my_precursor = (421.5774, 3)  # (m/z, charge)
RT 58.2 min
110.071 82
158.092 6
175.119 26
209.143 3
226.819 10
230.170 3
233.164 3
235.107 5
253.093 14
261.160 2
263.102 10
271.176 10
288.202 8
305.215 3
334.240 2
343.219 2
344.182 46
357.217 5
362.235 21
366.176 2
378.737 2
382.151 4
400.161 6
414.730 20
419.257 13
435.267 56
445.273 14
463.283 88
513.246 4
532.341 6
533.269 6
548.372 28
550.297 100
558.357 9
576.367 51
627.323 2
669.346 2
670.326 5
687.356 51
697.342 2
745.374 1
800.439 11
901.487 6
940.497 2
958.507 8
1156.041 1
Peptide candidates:
1. [TMTpro]-GTLHDFLR | confident
Chemical formula: C51[13C]7H92N14[15N]2O15; Calculated monoisotopic mass: 1261.7104 Da; Precursor mass error: +0.0 ppm; Matched intensity: 92%; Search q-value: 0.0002; Order taken from the database: none
Explained peaks:
110.071 82 imm. H
158.092 6 y1-NH3
175.119 26 y1
209.143 3 n/a
226.819 10 n/a
230.170 3 n/a
233.164 3 int FL-CO
235.107 5 int DF-CO
253.093 14 int HD
261.160 2 int FL
263.102 10 int DF
271.176 10 y2-NH3
288.202 8 y2
305.215 3 cleaved tag
334.240 2 a1
343.219 2 n/a
344.182 46 y5²⁺
357.217 5 b4²⁺
362.235 21 b1
366.176 2 int LHD
378.737 2 n/a
382.151 4 n/a
400.161 6 int HDF
414.730 20 b5²⁺
419.257 13 n/a
435.267 56 y3
445.273 14 b2-H2O
463.283 88 b2
513.246 4 int LHDF
532.341 6 n/a
533.269 6 y4-NH3
548.372 28 a3
550.297 100 y4
558.357 9 b3-H2O
576.367 51 b3
627.323 2 n/a
669.346 2 y5-H2O
670.326 5 y5-NH3
687.356 51 y5
697.342 2 n/a
745.374 1 n/a
800.439 11 y6
901.487 6 y7
940.497 2 n/a
958.507 8 n/a
1156.041 1 n/a

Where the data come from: enzyme=trypsin. The instrument was Orbitrap Fusion Lumos.